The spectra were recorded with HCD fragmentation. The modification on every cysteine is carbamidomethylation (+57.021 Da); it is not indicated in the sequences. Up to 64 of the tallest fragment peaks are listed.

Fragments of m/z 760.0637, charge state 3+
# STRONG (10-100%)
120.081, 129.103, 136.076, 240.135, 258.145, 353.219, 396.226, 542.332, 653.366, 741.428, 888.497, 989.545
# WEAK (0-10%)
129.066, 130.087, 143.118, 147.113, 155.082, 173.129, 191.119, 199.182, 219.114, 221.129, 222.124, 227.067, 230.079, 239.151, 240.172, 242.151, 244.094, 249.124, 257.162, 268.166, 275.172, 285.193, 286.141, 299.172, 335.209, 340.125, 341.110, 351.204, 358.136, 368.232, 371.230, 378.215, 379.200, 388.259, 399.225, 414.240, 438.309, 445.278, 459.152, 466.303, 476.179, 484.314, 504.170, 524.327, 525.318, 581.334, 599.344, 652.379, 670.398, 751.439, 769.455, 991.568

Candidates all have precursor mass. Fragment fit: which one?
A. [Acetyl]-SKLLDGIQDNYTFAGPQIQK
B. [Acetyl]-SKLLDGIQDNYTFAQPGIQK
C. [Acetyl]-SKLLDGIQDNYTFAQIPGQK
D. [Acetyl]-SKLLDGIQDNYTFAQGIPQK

Which one? B, [Acetyl]-SKLLDGIQDNYTFAQPGIQK. Series b and y, matched ions: 12 for A, 14 for B, 12 for C and 12 for D.

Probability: 98%
Annotated peaks: immonium F (120.081) | y1-H2O (129.103) | y1-NH3 (130.087) | immonium Y (136.076) | y1 (147.113) | PG internal (155.082) | FA-CO internal (191.119) | FA internal (219.114) | TF-CO internal (221.129) | DN internal (230.079) | b2-H2O (240.135) | IQ internal (242.151) | QD internal (244.094) | TF internal (249.124) | y2-H2O (257.162) | b2 (258.145) | PGI internal (268.166) | y2 (275.172) | LDG internal (286.141) | GIQ internal (299.172) | b3-H2O (353.219) | QDN internal (358.136) | b3 (371.230) | y3 (388.259) | QPGI internal (396.226) | LLDG internal (399.225) | y4 (445.278) | b4-H2O (466.303) | b4 (484.314) | y5 (542.332) | b5-H2O (581.334) | b5 (599.344) | y6-NH3 (653.366) | y6 (670.398) | y7 (741.428) | b7-H2O (751.439) | b7 (769.455) | y8 (888.497) | y9 (989.545)